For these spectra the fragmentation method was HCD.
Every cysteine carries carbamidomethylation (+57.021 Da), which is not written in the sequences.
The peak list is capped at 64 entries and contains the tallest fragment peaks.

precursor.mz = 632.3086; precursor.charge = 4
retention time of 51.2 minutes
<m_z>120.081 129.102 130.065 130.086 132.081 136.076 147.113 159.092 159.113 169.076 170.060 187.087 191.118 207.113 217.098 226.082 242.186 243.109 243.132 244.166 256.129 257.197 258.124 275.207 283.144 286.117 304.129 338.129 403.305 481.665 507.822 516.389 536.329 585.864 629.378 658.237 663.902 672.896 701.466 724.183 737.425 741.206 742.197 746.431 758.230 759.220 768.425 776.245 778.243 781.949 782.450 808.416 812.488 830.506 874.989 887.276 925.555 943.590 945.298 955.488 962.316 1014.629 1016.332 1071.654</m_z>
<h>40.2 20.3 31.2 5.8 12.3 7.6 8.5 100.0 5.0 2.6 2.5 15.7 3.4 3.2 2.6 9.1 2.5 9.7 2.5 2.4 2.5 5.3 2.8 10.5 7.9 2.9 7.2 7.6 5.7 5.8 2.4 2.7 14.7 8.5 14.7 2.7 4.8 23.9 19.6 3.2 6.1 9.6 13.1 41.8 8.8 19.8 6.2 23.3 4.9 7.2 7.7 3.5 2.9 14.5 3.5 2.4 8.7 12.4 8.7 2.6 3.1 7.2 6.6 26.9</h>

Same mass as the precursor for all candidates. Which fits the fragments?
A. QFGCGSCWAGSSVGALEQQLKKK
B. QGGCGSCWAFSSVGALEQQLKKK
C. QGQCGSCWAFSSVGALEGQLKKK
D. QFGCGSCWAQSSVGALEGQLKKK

Answer: C

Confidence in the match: 99%
Peak labels: 147.113 [y1], 275.207 [y2], 403.305 [y3], 516.389 [y4], 701.466 [y6], 830.506 [y7], 943.590 [y8], 1014.629 [y9], 507.822 [y9^2], 1071.654 [y10], 536.329 [y10^2], 585.864 [y11^2], 629.378 [y12^2], 672.896 [y13^2], 746.431 [y14^2], 781.949 [y15^2], 874.989 [y16^2], 129.102 [y1-H2O], 130.086 [y1-NH3], 257.197 [y2-H2O], 737.425 [y14-H2O^2], 242.186 [int(LK)], 243.132 [int(LE)], 258.124 [int(WA)], 120.081 [immonium F], 159.092 [immonium W], 782.450 [y15^2+i]